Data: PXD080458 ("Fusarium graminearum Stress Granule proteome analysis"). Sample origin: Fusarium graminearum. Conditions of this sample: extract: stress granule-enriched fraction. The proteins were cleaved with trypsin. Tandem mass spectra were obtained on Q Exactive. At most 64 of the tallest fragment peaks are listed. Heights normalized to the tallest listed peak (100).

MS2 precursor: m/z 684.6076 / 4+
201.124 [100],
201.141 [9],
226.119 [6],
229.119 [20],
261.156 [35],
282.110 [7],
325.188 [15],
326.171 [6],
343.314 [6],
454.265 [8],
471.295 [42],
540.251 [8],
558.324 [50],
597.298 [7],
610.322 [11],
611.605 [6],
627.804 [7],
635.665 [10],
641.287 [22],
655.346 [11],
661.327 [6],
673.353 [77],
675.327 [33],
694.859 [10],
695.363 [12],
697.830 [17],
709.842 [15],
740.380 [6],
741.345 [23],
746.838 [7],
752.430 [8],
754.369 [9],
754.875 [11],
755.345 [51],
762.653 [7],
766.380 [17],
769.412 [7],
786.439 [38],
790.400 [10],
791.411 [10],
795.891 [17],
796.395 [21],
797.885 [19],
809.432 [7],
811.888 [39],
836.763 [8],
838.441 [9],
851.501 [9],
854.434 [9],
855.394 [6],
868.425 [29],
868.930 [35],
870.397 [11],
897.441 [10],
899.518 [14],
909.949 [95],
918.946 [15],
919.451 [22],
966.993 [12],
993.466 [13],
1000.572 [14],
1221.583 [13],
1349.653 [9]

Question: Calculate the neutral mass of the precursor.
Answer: 2734.401 Da, from (m/z − 1.00728) × 4.

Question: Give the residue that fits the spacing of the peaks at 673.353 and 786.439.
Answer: The gap is 113.086, which matches leucine or isoleucine (L/I), residue mass 113.084.

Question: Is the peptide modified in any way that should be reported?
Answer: Yes, record carbamidomethylation on C13.

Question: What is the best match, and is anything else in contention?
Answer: DISDARPDITHQC[+57.0215]LLTLLDSPINK (prob. 99%)

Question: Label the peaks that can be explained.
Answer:
| m/z | ion |
|---|---|
| 201.124 | a_2 |
| 229.119 | b_2 |
| 261.156 | y_2 |
| 325.188 | internal-PIN |
| 326.171 | internal-PDI |
| 454.265 | y_4-NH3 |
| 471.295 | y_4 |
| 558.324 | y_5 |
| 641.287 | b_6-NH3 |
| 655.346 | y_6-H2O |
| 673.353 | y_6 |
| 675.327 | b_12²⁺ |
| 746.838 | b_13-NH3²⁺ |
| 755.345 | b_13²⁺ |
| 769.412 | y_7-NH3 |
| 786.439 | y_7 |
| 811.888 | b_14²⁺ |
| 868.425 | b_15²⁺ |
| 868.930 | b_15²⁺+i |
| 870.397 | b_8 |
| 899.518 | y_8 |
| 909.949 | b_16-H2O²⁺ |
| 918.946 | b_16²⁺ |
| 919.451 | b_16²⁺+i |
| 966.993 | b_17-NH3²⁺ |
| 1000.572 | y_9 |
| 1221.583 | b_11 |
| 1349.653 | b_12 |

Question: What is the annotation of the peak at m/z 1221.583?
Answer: m/z 1221.583 is labelled b_11, which refers to the first 11 residues (DISDARPDITH), charge 1+.

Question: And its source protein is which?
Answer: Uncharacterized protein (FUG_LOCUS350141, A0A2H3FU98, Gibberella zeae), residues 90 to 113.

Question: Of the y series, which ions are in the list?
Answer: y2, y4, y5, y6, y7, y8 and y9.

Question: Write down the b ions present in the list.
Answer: b2, b8, b11, b12, b13, b14, b15 and b16.